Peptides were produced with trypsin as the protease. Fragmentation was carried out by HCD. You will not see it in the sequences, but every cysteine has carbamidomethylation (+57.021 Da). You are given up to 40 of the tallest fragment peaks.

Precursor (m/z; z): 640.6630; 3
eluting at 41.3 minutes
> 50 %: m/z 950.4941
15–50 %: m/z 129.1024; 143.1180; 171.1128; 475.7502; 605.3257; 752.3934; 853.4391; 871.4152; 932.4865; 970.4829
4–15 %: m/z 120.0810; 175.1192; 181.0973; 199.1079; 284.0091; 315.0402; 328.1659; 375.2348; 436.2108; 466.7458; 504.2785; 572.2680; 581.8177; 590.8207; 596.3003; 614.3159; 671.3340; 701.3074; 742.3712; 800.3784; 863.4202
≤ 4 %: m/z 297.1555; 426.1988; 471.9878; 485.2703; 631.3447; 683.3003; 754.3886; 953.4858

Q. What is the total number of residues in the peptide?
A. It has 17 residues.

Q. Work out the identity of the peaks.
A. 120.08 = Imm-F; 143.12 = a2+; 171.11 = b2+; 175.12 = y1+; 181.10 = int PT-H2O; 199.11 = int PT; 375.23 = y3+; 436.21 = b8++; 466.75 = y8-H2O++; 475.75 = y8++; 485.27 = b5+; 504.28 = y4+; 596.30 = b6-H2O+; 605.33 = y5+; 614.32 = b6+; 742.37 = b7+; 752.39 = y6+; 853.44 = y7+; 871.42 = b8+; 932.49 = y8-H2O+; 950.49 = y8+; 970.48 = b9+

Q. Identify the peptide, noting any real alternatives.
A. GLEGKEQEVPTFTELSR - almost certain, 99%

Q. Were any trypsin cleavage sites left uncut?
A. The number of missed sites is 1: after K5.

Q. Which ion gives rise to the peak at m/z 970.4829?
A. m/z: 970.4829 | Ion: b9+ | Description: the first 9 residues (GLEGKEQEV), charge 1+

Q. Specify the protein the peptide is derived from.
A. DNA/RNA-binding protein KIN17 (KIN, O60870), residues 180 to 196.